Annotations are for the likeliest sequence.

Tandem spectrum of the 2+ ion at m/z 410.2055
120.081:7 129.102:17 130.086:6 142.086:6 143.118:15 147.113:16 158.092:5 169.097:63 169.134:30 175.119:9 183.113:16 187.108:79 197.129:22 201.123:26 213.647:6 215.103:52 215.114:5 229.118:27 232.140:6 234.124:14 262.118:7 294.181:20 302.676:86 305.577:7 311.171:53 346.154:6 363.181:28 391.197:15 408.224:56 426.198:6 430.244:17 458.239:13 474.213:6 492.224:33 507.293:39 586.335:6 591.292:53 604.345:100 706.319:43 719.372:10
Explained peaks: 175.119 = y1 +R | 232.140 = y2 +G | 363.181 = y3 +M | 492.224 = y4 +E | 591.292 = y5 +V | 706.319 = y6 +D | 229.118 = b2 +LD | 158.092 = y1-NH3 | 215.114 = y2-NH3 | 346.154 = y3-NH3 | 474.213 = y4-H2O | 201.123 = a2
Suggested sequence: LDVEMGR
Confidence in the match: 99%
Modifications: none; Elemental formula: C33H58N10O12S; Matched intensity: 24%; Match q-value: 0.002; Source protein: Cystatin-C (Cst3, P21460); Position in protein: 84-90; Species: Mus musculus

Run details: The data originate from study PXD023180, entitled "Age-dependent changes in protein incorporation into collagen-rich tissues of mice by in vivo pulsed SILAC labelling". The origin of the sample is Mus musculus. Sample conditions: treatment: pulsed SILAC heavy lysine diet. Digestion: trypsin. Fragmentation used: HCD.